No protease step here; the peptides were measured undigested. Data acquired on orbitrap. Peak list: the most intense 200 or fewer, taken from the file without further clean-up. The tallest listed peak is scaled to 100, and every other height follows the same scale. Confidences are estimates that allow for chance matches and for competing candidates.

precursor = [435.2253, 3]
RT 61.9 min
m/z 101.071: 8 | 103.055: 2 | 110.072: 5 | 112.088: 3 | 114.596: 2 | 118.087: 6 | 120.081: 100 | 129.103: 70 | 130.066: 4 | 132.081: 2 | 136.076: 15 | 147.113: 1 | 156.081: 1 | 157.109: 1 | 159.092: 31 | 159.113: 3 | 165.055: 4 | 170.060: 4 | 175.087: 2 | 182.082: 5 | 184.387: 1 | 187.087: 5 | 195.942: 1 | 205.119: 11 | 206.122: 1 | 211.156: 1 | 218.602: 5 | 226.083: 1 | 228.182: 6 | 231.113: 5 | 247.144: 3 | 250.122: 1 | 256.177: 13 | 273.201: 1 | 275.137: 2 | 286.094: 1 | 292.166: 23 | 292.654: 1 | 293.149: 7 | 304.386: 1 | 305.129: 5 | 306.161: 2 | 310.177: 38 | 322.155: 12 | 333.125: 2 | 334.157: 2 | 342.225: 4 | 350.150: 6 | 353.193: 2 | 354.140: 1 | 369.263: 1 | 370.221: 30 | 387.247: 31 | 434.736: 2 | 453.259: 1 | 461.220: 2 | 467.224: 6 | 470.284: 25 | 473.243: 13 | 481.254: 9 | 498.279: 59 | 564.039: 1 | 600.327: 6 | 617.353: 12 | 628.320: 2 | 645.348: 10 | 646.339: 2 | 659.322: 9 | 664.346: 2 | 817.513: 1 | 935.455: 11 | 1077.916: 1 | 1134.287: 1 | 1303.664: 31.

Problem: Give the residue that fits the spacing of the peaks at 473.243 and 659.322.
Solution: The two peaks differ by 186.079; this matches tryptophan (W), residue mass 186.079.

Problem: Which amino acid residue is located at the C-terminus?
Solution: Y = tyrosine.

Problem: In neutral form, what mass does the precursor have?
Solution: With 1.00728 as the proton mass, (m/z − 1.00728) × 3 = 1302.654 Da.

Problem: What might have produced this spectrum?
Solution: RVNQFWYKY
Probability correct: 0.99

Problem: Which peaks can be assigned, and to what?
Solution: 182.082 y1+, 310.177 y2+, 473.243 y3+, 659.322 y4+, 256.177 b2+, 370.221 b3+, 498.279 b4+, 645.348 b5+, 292.166 y2-H2O+, 293.149 y2-NH3+, 353.193 b3-NH3+, 481.254 b4-NH3+, 628.320 b5-NH3+, 228.182 a2+, 342.225 a3+, 470.284 a4+, 617.353 a5+, 1303.664 precursor+, 306.161 int(FW-CO), 322.155 int(WY-CO), 334.157 int(FW), 350.150 int(WY), 101.071 immonium Q, 112.088 immonium R-NH3, 120.081 immonium F, 136.076 immonium Y, 159.092 immonium W

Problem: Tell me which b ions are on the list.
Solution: b2, b3, b4 and b5.

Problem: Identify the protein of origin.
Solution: Crooked neck-like protein 1 (CRNKL1, Q9BZJ0), residues 308 to 316.

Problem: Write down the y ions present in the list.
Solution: y1, y2, y3 and y4.

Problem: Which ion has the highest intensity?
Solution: What appears at m/z 120.081 is immonium F, namely the immonium ion of phenylalanine.